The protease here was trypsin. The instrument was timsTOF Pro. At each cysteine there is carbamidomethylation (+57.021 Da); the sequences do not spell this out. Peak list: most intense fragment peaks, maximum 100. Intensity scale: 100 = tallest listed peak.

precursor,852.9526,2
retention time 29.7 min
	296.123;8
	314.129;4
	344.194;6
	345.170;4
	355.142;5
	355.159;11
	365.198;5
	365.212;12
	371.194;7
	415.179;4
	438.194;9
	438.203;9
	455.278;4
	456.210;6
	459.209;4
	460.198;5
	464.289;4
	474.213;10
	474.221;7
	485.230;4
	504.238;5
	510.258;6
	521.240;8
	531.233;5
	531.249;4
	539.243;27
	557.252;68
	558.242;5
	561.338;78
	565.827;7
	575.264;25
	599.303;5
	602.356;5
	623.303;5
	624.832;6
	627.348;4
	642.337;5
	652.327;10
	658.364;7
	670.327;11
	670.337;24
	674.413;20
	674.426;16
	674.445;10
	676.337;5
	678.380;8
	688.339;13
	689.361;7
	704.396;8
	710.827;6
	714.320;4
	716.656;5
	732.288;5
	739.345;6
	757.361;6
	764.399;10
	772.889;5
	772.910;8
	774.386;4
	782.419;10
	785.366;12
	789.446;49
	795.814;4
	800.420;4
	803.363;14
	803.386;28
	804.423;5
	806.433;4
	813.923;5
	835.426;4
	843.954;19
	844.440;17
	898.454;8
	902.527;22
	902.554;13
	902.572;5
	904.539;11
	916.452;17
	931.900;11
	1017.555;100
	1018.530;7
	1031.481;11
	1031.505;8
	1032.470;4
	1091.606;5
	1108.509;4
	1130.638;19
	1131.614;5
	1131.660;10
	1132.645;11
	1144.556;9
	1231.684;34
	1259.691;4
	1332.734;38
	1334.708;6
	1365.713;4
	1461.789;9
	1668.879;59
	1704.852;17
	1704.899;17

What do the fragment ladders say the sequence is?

The precursor ion (m/z 852.9526, charge 2+) has a neutral mass of 1703.891 Da.

Take water plus a proton (19.018) as the start and read the y series from the C-terminus:
y ion 365.212: +346.194 = an open gap
y ion 464.289: +99.077 = V
y ion 561.338: +97.049 = P
y ion 674.426: +113.088 = L/I
y ion 789.446: +115.020 = D
y ion 902.527: +113.081 = L/I
y ion 1017.555: +115.028 = D
y ion 1130.638: +113.083 = L/I
y ion 1231.684: +101.046 = T
y ion 1332.734: +101.050 = T
y ion 1461.789: +129.055 = E
The gap from the last y ion to the whole peptide (MH+) is 243.11, which corresponds to a gap that fits D + K, or G + W (order open)

b ladder from the N-terminus, baseline proton = 1.007:
b ion 474.221: +473.214 = an open gap
b ion 575.264: +101.043 = T
b ion 688.339: +113.075 = L/I
b ion 803.386: +115.047 = D
b ion 916.452: +113.066 = L/I
b ion 1031.481: +115.029 = D
b ion 1144.556: +113.075 = L/I

So far the sequence reads {243.11}ETTLDLDLPV{346.194}, with masses in place of the unread parts. L = Leu or Ile.

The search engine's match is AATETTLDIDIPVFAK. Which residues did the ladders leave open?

Gap 243.11 -> AAT (243.122)
Gap 346.194 -> FAK (346.200)
Total: 1703.898 Da calculated, 1703.891 Da from the precursor.

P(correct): 0.99
What each peak is: PVF internal at 344.19, b4-H2O at 355.16, y3 at 365.21, b5-H2O at 456.21, y4 at 464.29, b5 at 474.22, b6-H2O at 557.25, y5 at 561.34, y10^2 at 565.83, b6 at 575.26, y12-NH3^2 at 658.36, b7-H2O at 670.34, y6 at 674.43, b7 at 688.34, y14-H2O^2 at 772.91, b8-H2O at 785.37, y7 at 789.45, b8 at 803.39, parent-H2O^2 at 843.95, parent-NH3^2 at 844.44, b9-H2O at 898.45, y8 at 902.53, b9 at 916.45, y9 at 1017.56, b10 at 1031.48, y10 at 1130.64, b11 at 1144.56, y11 at 1231.68, y12 at 1332.73, y13 at 1461.79, parent at 1704.90